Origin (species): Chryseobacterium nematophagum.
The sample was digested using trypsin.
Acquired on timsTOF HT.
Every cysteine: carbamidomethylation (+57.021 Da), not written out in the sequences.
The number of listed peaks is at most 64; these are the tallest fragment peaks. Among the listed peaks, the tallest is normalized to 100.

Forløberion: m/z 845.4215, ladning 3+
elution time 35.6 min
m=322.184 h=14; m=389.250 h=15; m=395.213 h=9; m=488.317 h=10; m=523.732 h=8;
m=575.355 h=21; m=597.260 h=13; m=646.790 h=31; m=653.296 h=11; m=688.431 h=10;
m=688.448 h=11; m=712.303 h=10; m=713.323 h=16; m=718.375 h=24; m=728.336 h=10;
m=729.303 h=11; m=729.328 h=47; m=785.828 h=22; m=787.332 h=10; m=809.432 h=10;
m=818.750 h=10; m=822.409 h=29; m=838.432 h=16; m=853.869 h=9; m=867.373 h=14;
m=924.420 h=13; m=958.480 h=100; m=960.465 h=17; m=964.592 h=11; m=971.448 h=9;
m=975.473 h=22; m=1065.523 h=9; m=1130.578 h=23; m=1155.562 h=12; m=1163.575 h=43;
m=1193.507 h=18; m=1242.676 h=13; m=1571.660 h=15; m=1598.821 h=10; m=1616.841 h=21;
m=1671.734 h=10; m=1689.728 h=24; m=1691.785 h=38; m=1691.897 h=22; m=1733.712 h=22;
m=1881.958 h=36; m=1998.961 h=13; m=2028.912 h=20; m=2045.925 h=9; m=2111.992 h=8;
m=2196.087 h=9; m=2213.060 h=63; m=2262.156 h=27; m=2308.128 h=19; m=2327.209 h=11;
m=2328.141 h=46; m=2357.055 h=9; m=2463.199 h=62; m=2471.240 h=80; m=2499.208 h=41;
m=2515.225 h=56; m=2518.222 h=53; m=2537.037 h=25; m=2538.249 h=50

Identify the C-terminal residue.
Lysine (K).

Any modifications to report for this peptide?
Yes, this peptide carries oxidation on M10.

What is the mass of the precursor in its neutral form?
M = (m/z − 1.00728) × 3 = 2533.243 Da.

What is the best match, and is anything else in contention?
AHLTDDQHQM[Oxidation]VYDYLISVNKK
Match probability: 0.99
Runners-up: -

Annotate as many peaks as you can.
b3 (322.18) | y3 (389.25) | y4 (488.32) | b9²⁺ (523.73) | y5 (575.36) | b10²⁺ (597.26) | b11²⁺ (646.79) | b6 (653.30) | y6 (688.43) | b13²⁺ (785.83) | b14²⁺ (867.37) | y8 (964.59) | b16-H2O²⁺ (971.45) | y19²⁺ (1163.58) | b10 (1193.51) | y10 (1242.68) | y13-H2O (1598.82) | y13 (1616.84) | b14 (1733.71) | y15 (1881.96) | b17-H2O (2028.91) | y17 (2111.99) | y18 (2213.06) | y19-CH4SO (2262.16) | y19-H2O (2308.13) | y20 (2463.20)

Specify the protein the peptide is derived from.
Cytochrome C (D1631_04240, A0A3M7TCC1), residues 75 to 95.

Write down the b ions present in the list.
b3, b6, b9, b10, b11, b13 and b14.

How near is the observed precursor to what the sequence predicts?
Referenced to the computed m/z of 845.4163, the error is +6.1 ppm.

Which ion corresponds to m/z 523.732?
That's b9²⁺ at m/z 523.732, in other words the first 9 residues (AHLTDDQHQ), charge 2+.